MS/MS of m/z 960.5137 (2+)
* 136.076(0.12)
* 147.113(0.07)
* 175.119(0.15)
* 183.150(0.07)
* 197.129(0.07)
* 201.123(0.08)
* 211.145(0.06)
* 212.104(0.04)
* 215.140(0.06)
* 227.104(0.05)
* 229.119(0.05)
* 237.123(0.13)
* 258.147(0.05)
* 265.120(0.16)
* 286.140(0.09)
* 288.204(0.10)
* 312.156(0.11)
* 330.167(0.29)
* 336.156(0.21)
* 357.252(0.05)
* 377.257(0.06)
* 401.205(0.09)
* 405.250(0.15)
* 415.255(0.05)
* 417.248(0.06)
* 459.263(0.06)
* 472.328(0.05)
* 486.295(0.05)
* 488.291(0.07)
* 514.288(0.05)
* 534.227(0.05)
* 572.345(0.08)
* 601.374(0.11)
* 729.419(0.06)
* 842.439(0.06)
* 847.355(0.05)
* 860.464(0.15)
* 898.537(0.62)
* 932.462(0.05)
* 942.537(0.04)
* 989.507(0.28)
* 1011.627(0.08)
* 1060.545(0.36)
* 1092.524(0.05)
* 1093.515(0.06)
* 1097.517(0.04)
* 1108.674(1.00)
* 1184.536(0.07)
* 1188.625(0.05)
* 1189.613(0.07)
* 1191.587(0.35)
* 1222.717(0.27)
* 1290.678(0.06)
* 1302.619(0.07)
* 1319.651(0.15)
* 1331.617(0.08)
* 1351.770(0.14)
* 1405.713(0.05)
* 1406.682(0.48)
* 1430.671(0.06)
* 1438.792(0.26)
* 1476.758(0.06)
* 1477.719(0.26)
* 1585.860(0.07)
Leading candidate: LSEDVDAPPPLGGAELALR
Chance of being right: 90%
Modifications: none; Chemical formula: C84H138N22O29; Intensity explained: 20%; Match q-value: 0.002; Precursor neutral mass: 1919.013 Da; Order not shown by the fragments: L1-S2, D4-G12, G13-A14, L16-A17
Fragment assignments: 175.119 = y1, 201.123 = b2, 288.204 = y2, 312.156 = b3-H2O, 330.167 = b3, 472.328 = y4, 601.374 = y5, 729.419 = y7, 860.464 = y17 2+, 1191.587 = b12, 1319.651 = b14, 1430.671 = b15-H2O

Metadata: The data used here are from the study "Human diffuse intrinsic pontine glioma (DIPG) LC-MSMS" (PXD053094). The specimen is from Homo sapiens. Recorded for this sample: material: anti-Flag immunoprecipitate from whole-cell lysate; extract: Flag affinity pull-down, SDS-PAGE gel bands. Protein cleavage by trypsin. Precursors were fragmented using HCD; instrument: Q Exactive HF.